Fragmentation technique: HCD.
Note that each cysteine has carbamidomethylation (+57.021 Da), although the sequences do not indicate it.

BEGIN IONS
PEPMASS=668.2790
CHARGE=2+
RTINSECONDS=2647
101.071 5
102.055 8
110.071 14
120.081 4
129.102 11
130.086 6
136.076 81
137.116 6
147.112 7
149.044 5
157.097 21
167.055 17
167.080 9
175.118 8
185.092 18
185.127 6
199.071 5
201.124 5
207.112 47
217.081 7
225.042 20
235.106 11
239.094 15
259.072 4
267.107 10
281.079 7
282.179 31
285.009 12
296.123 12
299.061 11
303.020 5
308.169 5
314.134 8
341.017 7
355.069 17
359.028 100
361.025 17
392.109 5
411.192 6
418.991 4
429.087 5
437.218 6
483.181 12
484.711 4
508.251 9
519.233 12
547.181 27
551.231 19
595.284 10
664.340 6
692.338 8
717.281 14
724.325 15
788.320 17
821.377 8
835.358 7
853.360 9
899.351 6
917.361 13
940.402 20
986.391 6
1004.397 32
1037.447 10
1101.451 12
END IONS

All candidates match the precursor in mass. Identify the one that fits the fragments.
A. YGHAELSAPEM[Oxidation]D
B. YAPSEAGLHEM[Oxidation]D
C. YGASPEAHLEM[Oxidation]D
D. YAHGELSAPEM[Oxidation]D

Candidate B.

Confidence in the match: confident, 99%
Marked peaks: y2 (281.08), y4 (547.18), y6 (717.28), y7 (788.32), y8 (917.36), y9 (1004.40), y10 (1101.45), y10^2+ (551.23), b2 (235.11), y2-CH4SO (217.08), y3-H2O (392.11), y4-CH4SO (483.18), y7-CH4SO (724.33), y8-CH4SO (853.36), y8-H2O (899.35), y9-CH4SO (940.40), y9-H2O (986.39), y10-CH4SO (1037.45), b10-H2O^2+ (519.23), a2 (207.11), internal PSE-H2O (296.12), internal GLH (308.17), internal PSE (314.13), imm E (102.06), imm H (110.07), imm Y (136.08)